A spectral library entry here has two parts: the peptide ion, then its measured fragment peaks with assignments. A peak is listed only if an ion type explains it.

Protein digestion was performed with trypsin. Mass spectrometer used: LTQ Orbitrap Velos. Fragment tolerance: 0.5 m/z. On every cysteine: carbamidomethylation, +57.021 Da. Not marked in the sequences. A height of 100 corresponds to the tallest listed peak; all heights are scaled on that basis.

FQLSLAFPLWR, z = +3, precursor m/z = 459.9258
[276.2:3] = b2
[286.2:90] = b5-18(2+) or y4(2+)
[359.8:28] = y5(2+)
[361.1:11] = y2
[404.4:35] = b7(2+)
[474.3:9] = y3
[551.8:3] = y9(2+)
[571.4:100] = y4
[572.4:33] = y4 isotope
[589.3:5] = b5
[642.3:9] = b6-18
[660.4:70] = b6
[661.4:20] = b6 isotope
[718.4:8] = y5
[719.5:3] = y5 isotope
[789.4:10] = y6
[807.4:25] = b7
[808.4:11] = b7 isotope
How sure: confident